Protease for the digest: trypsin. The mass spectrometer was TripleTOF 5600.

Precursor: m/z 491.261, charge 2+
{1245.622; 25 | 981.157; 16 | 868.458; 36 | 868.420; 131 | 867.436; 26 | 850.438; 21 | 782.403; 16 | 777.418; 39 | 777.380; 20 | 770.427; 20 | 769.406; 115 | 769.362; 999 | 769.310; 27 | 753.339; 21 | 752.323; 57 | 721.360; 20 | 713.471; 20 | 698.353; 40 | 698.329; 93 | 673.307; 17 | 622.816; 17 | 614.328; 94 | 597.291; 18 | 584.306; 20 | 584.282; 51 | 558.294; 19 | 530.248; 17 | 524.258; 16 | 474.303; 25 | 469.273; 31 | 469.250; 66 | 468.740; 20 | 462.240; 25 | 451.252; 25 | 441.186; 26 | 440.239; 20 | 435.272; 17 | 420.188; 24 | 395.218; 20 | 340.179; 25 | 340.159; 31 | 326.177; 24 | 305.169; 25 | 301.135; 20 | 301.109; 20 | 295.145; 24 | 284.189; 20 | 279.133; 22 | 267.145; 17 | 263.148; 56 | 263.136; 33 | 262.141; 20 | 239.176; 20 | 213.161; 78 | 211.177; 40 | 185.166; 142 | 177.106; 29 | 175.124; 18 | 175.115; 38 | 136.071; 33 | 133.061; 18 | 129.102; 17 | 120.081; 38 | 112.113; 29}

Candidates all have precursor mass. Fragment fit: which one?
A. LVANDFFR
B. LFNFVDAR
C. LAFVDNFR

The answer is A.

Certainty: high
Matched peaks:
120.081,immonium F
175.115,y1+
185.166,a2+
213.161,b2+
295.145,internal FF
469.250,y3+
584.282,y4+
698.329,y5+
752.323,y6-NH3+
769.362,y6+
868.420,y7+